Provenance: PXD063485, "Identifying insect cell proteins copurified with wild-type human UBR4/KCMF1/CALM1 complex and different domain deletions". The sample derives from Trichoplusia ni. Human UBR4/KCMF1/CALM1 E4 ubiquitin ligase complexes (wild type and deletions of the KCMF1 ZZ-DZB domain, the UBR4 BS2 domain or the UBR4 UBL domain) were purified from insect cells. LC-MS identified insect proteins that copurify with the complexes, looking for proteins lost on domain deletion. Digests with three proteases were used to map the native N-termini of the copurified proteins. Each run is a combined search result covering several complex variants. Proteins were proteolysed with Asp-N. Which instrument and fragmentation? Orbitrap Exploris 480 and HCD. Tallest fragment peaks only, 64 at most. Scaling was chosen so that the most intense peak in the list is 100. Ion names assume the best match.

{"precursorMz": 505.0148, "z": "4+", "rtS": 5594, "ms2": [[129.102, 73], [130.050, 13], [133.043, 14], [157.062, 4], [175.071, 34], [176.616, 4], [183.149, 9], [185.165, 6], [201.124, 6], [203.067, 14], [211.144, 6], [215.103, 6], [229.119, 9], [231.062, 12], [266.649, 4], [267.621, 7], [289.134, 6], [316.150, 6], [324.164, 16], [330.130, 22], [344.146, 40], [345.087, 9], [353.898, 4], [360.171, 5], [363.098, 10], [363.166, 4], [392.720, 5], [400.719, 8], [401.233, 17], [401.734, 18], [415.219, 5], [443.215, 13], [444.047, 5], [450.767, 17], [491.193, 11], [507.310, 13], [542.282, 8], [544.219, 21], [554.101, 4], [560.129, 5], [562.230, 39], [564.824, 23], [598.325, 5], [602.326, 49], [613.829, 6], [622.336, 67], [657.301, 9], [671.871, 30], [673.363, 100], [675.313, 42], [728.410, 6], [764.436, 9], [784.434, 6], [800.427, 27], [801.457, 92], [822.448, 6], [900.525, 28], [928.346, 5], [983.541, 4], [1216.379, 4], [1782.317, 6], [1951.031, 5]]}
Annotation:
y6	602.326
y7	673.363
y8	801.457
y8^2+	401.233
y9	900.525
y9^2+	450.767
y10^2+	507.310
y11^2+	564.824
y12^2+	622.336
y13^2+	671.871
y14^2+	728.410
b2	203.067
b3	363.098
b4	491.193
b5	562.230
b6	675.313
y8-NH3	784.434
y8-NH3^2+	392.720
y12-NH3^2+	613.829
b3-H2O	345.087
b5-H2O	544.219
b6-H2O	657.301
a2	175.071
internal DL-CO	201.124
internal VD	215.103
internal DL	229.119
internal DD	231.062
internal C(cam)K	289.134
internal VDD	330.130
internal DDL	344.146
internal C(cam)KA	360.171
internal LVDD	443.215
Imm-C(cam)	133.043
y8^2+ M+1	401.734
Interpretation: DSC(cam)KALVDDLVKAGLRAEG, firm, 99%
Modified residues: carbamidomethylation on C3; Monoisotopic mass: 2016.0310 Da; Precursor error: -0.4 ppm; Explained intensity: 75%; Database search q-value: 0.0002; Measured neutral mass: 2016.030 Da